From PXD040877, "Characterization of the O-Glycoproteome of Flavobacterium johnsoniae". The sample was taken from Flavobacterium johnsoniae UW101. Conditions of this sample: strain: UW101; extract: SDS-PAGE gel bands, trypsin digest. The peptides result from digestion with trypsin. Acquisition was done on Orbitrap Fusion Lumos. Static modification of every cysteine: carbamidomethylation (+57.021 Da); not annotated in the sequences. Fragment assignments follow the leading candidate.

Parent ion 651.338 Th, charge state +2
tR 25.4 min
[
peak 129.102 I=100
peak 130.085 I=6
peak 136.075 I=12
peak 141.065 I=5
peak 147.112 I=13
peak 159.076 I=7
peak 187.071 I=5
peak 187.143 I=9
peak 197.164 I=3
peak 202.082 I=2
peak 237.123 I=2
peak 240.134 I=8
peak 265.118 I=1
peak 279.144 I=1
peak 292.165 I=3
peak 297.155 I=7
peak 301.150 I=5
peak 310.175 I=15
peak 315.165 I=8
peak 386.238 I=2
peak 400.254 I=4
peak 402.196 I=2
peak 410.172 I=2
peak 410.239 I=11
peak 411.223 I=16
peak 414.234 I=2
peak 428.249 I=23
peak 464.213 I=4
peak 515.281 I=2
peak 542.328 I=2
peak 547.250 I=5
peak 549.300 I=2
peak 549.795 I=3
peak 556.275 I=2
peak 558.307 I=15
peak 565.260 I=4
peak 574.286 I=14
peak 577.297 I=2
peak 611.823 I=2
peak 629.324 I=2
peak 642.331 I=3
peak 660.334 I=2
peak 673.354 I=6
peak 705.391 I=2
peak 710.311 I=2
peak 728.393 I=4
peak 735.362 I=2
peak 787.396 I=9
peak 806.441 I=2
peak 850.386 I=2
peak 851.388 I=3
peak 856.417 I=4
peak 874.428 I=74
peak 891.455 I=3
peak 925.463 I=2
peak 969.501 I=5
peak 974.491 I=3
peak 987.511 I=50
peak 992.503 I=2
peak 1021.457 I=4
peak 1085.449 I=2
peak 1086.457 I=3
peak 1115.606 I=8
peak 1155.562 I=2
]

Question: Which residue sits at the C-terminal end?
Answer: That is lysine (K).

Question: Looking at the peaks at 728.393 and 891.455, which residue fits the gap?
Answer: Delta = 163.062; match: tyrosine (Y) (residue mass 163.063).

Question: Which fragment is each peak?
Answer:
129.102 → y(1)-H2O
130.085 → y(1)-NH3
136.075 → Y immonium
147.112 → y(1)
159.076 → a(2)
187.071 → b(2)
202.082 → int. SN
237.123 → int. YT-CO
265.118 → int. YT
292.165 → y(2)-H2O
297.155 → b(3)-H2O
301.150 → int. SNV
310.175 → y(2)
315.165 → b(3)
400.254 → a(4)
410.239 → b(4)-H2O
411.223 → y(3)
414.234 → int. ISNV
428.249 → b(4)
464.213 → int. SNVY
515.281 → b(5)
549.300 → y(9)-H2O++
549.795 → y(9)-NH3++
556.275 → y(4)-H2O
558.307 → y(9)++
574.286 → y(4)
629.324 → b(6)
642.331 → p-H2O++
673.354 → y(5)
728.393 → b(7)
787.396 → y(6)
856.417 → y(7)-H2O
874.428 → y(7)
891.455 → b(8)
969.501 → y(8)-H2O
974.491 → b(9)-H2O
987.511 → y(8)
992.503 → b(9)
1115.606 → y(9)
1155.562 → b(10)

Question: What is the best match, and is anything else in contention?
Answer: {"GEKISNVYTYK": 0.99}

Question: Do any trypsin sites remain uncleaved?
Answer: It contains 1, located after K3.

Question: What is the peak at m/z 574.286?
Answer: Identity of m/z 574.286: y(4) - the last 4 residues (YTYK), charge 1+.

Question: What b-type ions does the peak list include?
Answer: b2, b3, b4, b5, b6, b7, b8, b9 and b10.